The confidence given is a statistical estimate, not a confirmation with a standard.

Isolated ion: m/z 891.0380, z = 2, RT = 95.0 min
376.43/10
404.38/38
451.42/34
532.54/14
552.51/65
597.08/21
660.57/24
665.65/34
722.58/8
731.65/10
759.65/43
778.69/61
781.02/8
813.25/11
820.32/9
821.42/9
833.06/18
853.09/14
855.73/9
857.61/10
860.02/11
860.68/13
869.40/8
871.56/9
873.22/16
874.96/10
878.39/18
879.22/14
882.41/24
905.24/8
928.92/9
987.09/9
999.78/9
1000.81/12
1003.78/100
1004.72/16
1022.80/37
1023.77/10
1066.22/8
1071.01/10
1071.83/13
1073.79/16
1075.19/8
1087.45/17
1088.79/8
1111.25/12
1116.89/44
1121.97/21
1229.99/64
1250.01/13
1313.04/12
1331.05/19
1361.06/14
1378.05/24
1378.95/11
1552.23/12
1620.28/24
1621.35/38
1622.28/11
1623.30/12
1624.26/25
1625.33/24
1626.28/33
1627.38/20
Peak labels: y(1) +K[TMTpro] 451.42, y(2) +T 552.51, y(3) +L 665.65, y(4) +L 778.69, y(6) +ED 1022.80, y(7) +V 1121.97, y(8) +Q 1250.01, y(9) +Q 1378.05, b(1) +[TMTpro]-V 404.38, b(2) +Q 532.54, b(3) +Q 660.57, b(4) +V 759.65, b(6) +ED 1003.78, b(7) +L 1116.89, b(8) +L 1229.99, b(9) +T 1331.05, b(5)-NH3 871.56, b(9)-H2O 1313.04, a(1) 376.43, a(4) 731.65, a(7) 1088.79, precursor-H2O++ 882.41, b(6) iso1 1004.72, y(6) iso1 1023.77, y(9) iso1 1378.95
Shortlist:
#1 [TMTpro]-VQQVEDLLTK[TMTpro]: near certain
Calculated mass: 1780.0591 Da
Share of listed intensity explained: 57%
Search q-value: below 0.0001
Species: Homo sapiens
Measured neutral mass: 1780.061 Da

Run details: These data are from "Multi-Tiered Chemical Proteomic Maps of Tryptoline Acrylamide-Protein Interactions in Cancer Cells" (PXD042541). This sample is of Homo sapiens origin. Human cancer cells treated with alkynylated stereoprobes; labelled proteins enriched and analysed by multiplexed chemoproteomic LC-MS/MS on Orbitrap Fusion/Eclipse. Recorded for this sample: strain: Ramos; material: cells. Digestion was done with trypsin. Spectra were acquired by CID fragmentation. MS2 resolution: low (0.5 m/z tolerance).